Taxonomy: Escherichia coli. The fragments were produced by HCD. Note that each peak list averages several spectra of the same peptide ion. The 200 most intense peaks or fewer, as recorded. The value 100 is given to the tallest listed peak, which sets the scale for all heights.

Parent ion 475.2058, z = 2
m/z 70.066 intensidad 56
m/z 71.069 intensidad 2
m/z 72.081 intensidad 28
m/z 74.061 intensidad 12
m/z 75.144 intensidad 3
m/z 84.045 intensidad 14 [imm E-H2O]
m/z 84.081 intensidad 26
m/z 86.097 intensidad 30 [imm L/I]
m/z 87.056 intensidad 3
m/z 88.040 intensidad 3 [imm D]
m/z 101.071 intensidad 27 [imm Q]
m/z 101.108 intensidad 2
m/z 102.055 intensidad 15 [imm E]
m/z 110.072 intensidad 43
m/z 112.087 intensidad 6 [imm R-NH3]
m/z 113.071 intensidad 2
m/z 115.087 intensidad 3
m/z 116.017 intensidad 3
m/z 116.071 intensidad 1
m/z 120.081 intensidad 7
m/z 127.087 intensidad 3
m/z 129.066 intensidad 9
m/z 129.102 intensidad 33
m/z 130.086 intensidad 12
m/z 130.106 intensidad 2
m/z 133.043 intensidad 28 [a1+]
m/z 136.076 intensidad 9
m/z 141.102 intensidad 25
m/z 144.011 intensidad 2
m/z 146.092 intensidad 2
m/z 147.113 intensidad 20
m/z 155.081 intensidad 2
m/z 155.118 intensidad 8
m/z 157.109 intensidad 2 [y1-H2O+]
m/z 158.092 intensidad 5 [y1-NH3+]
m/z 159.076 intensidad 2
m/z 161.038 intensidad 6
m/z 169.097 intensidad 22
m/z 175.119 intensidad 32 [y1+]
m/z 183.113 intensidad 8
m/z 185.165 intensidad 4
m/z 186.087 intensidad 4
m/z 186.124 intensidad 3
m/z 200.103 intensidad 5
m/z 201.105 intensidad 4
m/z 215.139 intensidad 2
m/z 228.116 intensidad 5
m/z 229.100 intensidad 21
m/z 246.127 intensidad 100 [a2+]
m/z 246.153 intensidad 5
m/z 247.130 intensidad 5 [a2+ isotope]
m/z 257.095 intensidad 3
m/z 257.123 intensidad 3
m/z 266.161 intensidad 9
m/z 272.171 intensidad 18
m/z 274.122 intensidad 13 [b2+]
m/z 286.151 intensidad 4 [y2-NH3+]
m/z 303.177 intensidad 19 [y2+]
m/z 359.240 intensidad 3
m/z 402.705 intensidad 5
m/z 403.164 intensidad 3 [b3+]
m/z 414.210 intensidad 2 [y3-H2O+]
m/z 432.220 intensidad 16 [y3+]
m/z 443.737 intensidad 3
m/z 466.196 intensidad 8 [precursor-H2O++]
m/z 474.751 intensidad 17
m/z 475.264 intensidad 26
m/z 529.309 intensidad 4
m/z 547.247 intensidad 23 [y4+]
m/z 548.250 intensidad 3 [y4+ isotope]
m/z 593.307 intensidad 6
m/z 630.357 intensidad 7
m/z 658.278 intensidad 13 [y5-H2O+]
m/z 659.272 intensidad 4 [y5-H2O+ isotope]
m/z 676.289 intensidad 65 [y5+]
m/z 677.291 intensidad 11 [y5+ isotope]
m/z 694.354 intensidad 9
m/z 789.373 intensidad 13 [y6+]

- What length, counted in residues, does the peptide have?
  It has 7 residues.

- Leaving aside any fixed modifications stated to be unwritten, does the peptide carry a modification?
  Affirmative: carbamidomethylation on C1.

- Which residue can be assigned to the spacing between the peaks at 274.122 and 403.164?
  The gap is 129.042, which matches glutamate (E), residue mass 129.043.

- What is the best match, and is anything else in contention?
  1) C(+57.02)LEDEQR [high]